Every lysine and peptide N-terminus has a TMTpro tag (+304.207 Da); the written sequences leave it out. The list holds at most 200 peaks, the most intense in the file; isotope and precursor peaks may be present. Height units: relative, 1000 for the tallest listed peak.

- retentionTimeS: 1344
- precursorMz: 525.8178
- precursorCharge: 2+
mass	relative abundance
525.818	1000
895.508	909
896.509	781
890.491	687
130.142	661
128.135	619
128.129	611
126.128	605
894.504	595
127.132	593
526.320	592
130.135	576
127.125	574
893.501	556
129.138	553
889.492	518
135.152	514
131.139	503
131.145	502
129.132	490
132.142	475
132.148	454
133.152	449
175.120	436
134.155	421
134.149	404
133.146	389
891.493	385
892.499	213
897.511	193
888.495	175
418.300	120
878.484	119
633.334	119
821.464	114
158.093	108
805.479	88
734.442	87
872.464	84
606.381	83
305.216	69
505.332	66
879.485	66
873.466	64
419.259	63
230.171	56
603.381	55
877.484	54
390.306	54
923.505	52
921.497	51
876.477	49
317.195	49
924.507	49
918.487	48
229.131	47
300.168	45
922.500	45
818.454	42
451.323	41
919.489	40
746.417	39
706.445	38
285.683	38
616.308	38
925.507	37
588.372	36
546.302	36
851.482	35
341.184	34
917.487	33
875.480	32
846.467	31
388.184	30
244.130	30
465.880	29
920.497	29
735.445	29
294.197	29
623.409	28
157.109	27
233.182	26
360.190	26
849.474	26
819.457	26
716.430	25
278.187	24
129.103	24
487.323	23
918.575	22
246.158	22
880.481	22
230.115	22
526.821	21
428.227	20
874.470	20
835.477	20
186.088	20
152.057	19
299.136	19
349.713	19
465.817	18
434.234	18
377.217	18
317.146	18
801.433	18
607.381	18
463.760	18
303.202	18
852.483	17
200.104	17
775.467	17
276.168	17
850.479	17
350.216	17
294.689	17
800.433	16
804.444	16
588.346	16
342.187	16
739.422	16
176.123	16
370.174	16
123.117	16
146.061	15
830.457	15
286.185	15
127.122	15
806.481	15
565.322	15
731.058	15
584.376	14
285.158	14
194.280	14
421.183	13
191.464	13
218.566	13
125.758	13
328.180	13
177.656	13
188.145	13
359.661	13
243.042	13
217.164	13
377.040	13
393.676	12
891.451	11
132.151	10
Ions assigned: y1+ at 175.120, y2+ at 246.158, y3+ at 317.195, y5+ at 546.302, y6+ at 633.334, b1+ at 418.300, b2+ at 505.332, b3+ at 606.381, b4+ at 734.442, b5+ at 805.479, y1-H2O+ at 157.109, y1-NH3+ at 158.093, y2-NH3+ at 229.131, y3-NH3+ at 300.168, y4-NH3+ at 428.227, y6-NH3+ at 616.308, b2-H2O+ at 487.323, b3-H2O+ at 588.372, b4-H2O+ at 716.430, a1+ at 390.306, a4+ at 706.445, parent++ at 525.818, int. STQ-H2O at 299.136, int. STQ at 317.146, int. STQA at 388.184, tag ion at 305.216, reporter ion at 126.128, reporter ion at 127.122, reporter ion at 127.125, reporter ion at 127.132, reporter ion at 128.129, reporter ion at 128.135, reporter ion at 129.132, reporter ion at 129.138, reporter ion at 130.135, reporter ion at 130.142, reporter ion at 131.139, reporter ion at 131.145, reporter ion at 132.142, reporter ion at 132.148, reporter ion at 132.151, reporter ion at 133.146, reporter ion at 133.152, reporter ion at 134.149, reporter ion at 134.155, reporter ion at 135.152, y1+ isotope at 176.123, parent++ isotope at 526.320, parent++ 2nd isotope at 526.821, b3+ isotope at 607.381, b4+ isotope at 735.445, b5+ isotope at 806.481
Interpretation: LSTQAAR (confidence 0.98)
Monoisotopic mass: 1049.6154 Da
Precursor error: +5.4 ppm
Matched intensity: 63%
Backbone bonds with an ion: 6 of 6
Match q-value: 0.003
Source protein: LysM and putative peptidoglycan-binding domain-containing protein 2 (Lysmd2, Q9D7V2)

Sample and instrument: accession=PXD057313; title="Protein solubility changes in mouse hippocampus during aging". The sample originates from Mus musculus. Hippocampal tissue fractions run on short gels, in-gel trypsin digestion, TMT18-plex labelling, pooled, basic pH RP fractionation, nano C18 90 min gradient LC-MS/MS on Orbitrap Exploris 480, data-dependent HCD. Sample conditions: run type: fraction series; material: hippocampus; fraction: 40. The proteins had been digested by trypsin. Instrument: Orbitrap Exploris 480, HCD.